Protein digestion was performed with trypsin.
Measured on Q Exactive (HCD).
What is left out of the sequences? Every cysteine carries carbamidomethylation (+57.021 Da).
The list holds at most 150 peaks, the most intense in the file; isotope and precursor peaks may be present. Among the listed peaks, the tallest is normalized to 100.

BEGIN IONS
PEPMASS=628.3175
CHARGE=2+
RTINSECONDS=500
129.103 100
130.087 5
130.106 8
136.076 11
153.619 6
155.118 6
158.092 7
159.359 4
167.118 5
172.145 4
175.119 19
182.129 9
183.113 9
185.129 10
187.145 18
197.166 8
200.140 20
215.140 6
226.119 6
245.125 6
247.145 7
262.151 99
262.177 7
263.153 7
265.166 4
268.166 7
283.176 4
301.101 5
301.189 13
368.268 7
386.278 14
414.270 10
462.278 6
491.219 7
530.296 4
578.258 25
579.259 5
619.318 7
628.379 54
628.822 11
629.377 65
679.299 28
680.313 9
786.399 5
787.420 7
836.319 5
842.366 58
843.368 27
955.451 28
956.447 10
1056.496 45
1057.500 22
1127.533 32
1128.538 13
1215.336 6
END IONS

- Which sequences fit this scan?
  KATIYTSGGDSR
How sure: confident

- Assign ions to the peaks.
  175.12	y1
262.15	y2
491.22	y5
578.26	y6
679.30	y7
842.37	y8
955.45	y9
1056.50	y10
1127.53	y11
200.14	b2
301.19	b3
414.27	b4
158.09	y1-NH3
245.13	y2-NH3
182.13	b2-H2O
183.11	b2-NH3
283.18	b3-H2O
172.15	a2
386.28	a4
619.32	prec-H2O^2+
187.15	int TI-CO
215.14	int TI
136.08	immonium Y
263.15	y2 iso1
579.26	y6 iso1
843.37	y8 iso1
956.45	y9 iso1
1057.50	y10 iso1
1128.54	y11 iso1

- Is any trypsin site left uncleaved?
  Missed sites: 1, after K1.

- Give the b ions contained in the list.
  b2, b3 and b4.